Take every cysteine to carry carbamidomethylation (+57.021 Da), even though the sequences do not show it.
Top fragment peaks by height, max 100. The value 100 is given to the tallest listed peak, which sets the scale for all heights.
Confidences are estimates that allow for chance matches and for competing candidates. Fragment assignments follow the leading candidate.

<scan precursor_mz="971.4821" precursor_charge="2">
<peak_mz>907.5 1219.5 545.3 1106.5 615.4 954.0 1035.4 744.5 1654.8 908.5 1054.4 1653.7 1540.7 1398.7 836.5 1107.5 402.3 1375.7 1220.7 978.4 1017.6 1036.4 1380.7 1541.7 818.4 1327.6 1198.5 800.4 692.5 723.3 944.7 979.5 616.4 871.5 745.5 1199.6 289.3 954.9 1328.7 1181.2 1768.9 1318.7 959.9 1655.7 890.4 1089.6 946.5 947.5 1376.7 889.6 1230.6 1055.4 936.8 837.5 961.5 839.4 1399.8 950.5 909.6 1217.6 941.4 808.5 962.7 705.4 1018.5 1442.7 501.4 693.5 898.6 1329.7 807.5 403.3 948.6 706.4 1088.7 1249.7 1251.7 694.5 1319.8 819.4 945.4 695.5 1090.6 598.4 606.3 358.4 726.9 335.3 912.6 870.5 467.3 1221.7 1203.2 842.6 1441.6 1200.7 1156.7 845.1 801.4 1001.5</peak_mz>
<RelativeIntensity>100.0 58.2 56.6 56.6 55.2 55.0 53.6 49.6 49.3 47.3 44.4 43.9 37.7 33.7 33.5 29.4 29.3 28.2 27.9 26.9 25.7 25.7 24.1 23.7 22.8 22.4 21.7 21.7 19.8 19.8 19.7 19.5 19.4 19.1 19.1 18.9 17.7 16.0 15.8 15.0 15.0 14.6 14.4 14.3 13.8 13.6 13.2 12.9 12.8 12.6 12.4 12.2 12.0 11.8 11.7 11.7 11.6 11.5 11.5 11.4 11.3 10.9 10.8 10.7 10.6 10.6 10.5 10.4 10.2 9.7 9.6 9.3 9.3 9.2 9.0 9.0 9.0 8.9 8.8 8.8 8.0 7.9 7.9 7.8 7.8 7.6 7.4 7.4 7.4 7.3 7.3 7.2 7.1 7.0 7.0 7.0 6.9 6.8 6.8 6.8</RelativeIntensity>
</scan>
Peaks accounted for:
  289.3 y2
  402.3 y3
  403.3 y3 isotope
  467.3 a4
  501.4 y4
  598.4 y5-NH3
  606.3 b5-H2O
  615.4 y5
  616.4 y5 isotope
  705.4 b6-H2O
  723.3 b6
  744.5 y6
  745.5 y6 isotope
  808.5 a7
  818.4 b7-H2O
  819.4 b7-H2O isotope
  836.5 b7
  837.5 b7 isotope
  870.5 y14++
  889.6 y7-H2O
  890.4 y7-NH3
  907.5 y7
  908.5 y7 isotope
  946.5 b8-H2O
  961.5 y8-NH3
  978.4 y8
  979.5 y8 isotope
  1017.6 b9-H2O
  1035.4 b9
  1036.4 b9 isotope
  1089.6 y9-NH3
  1090.6 y9-NH3 isotope
  1106.5 y9
  1107.5 y9 isotope
  1198.5 b10
  1199.6 b10 isotope
  1219.5 y10
  1220.7 y10 isotope
  1318.7 y11
  1319.8 y11 isotope
  1327.6 b11
  1328.7 b11 isotope
  1441.6 b12
  1540.7 b13
  1541.7 b13 isotope
  1653.7 b14
  1654.8 b14 isotope
Match: TTYEEVLQAYENVLNR (near certain, 99%)
Mods: none
Chemical formula: C85H132N22O30
Error: +0.9 ppm
Observed mass: 1940.950 Da
Order not fixed by the main ion series: Y3-E5, N15-R16

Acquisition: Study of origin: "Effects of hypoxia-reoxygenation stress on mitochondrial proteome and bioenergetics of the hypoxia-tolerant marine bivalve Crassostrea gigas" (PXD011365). Organism of origin: Magallana gigas. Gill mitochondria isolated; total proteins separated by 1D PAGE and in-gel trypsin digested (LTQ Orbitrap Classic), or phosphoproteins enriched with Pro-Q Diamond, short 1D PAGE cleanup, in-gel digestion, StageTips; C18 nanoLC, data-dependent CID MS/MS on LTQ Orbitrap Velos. Experimental condition: material: gill mitochondria; extract: phosphoprotein-enriched mitochondrial proteins. Digestion of the proteins employed trypsin. Low-resolution MS/MS; allow 0.5 m/z on fragment masses.